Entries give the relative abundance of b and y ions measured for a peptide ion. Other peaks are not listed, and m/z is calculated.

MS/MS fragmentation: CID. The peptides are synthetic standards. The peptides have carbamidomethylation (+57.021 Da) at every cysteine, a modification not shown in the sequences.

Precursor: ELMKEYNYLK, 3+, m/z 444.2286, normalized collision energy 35
(147.113 6) (y1+)
(212.134 2) (y3++)
(243.134 1) (b2+)
(260.197 11) (y2+)
(269.155 5) (y4++)
(316.160 1) (b5++)
(350.687 7) (y5++)
(374.174 1) (b3+)
(397.691 3) (b6++)
(415.208 12) (y6++)
(423.260 26) (y3+)
(479.256 100) (y7++)
(502.269 1) (b4+)
(536.244 7) (b8++)
(537.303 45) (y4+)
(544.776 25) (y8++)
(592.786 1) (b9++)
(601.318 1) (y9++)
(631.312 1) (b5+)
(700.366 6) (y5+)
(794.375 1) (b6+)
(829.409 1) (y6+)
(908.418 1) (b7+)
(1071.482 1) (b8+)
(1088.544 1) (y8+)

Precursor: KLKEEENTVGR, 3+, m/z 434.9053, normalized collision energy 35
(166.108 1) (y3++)
(175.119 7) (y1+)
(185.644 1) (b3++)
(216.632 6) (y4++)
(232.140 48) (y2+)
(242.186 14) (b2+)
(250.166 1) (b4++)
(273.653 4) (y5++)
(314.687 3) (b5++)
(331.209 78) (y3+)
(338.175 2) (y6++)
(379.208 14) (b6++)
(402.696 2) (y7++)
(432.257 3) (y4+)
(436.230 1) (b7++)
(467.217 1) (y8++)
(486.753 5) (b8++)
(499.324 2) (b4+)
(531.265 31) (y9++)
(536.288 5) (b9++)
(546.299 42) (y5+)
(587.807 100) (y10++)
(628.366 3) (b5+)
(675.342 5) (y6+)
(757.409 6) (b6+)
(804.385 2) (y7+)
(871.452 1) (b7+)
(933.427 5) (y8+)
(972.500 1) (b8+)
(1071.568 1) (b9+)

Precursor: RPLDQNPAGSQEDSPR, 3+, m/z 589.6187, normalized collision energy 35
(175.119 1) (y1+)
(180.106 1) (y3++)
(184.126 1) (b3++)
(254.161 2) (b2+)
(272.172 11) (y2+)
(302.140 1) (y5++)
(305.669 1) (b5++)
(359.204 21) (y3+)
(362.690 11) (b6++)
(366.170 5) (y6++)
(367.245 2) (b3+)
(409.686 11) (y7++)
(411.217 59) (b7++)
(438.196 28) (y8++)
(446.735 100) (b8++)
(474.231 32) (y4+)
(475.246 45) (b9++)
(482.272 6) (b4+)
(518.762 36) (b10++)
(522.241 62) (y10++)
(579.263 5) (y11++)
(582.791 21) (b11++)
(603.273 42) (y5+)
(610.331 7) (b5+)
(643.292 4) (y12++)
(647.313 51) (b12++)
(700.805 2) (y13++)
(704.826 29) (b13++)
(724.374 62) (b6+)
(731.332 21) (y6+)
(748.342 24) (b14++)
(757.348 1) (y14++)
(796.869 3) (b15++)
(818.364 18) (y7+)
(821.426 1) (b7+)
(875.385 90) (y8+)
(892.464 17) (b8+)
(946.422 5) (y9+)
(949.485 8) (b9+)
(1036.517 3) (b10+)
(1043.475 5) (y10+)
(1157.518 1) (y11+)
(1164.576 1) (b11+)

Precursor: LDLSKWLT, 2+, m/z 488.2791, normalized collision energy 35
(229.118 44) (b2+)
(233.150 6) (y2+)
(274.166 1) (y4++)
(279.168 1) (b5++)
(342.202 21) (b3+)
(372.208 2) (b6++)
(374.224 21) (y6++)
(428.750 51) (b7++)
(429.234 51) (b4+)
(431.737 6) (y7++)
(547.324 18) (y4+)
(557.329 7) (b5+)
(634.356 74) (y5+)
(743.409 18) (b6+)
(747.440 100) (y6+)
(856.493 93) (b7+)
(862.467 19) (y7+)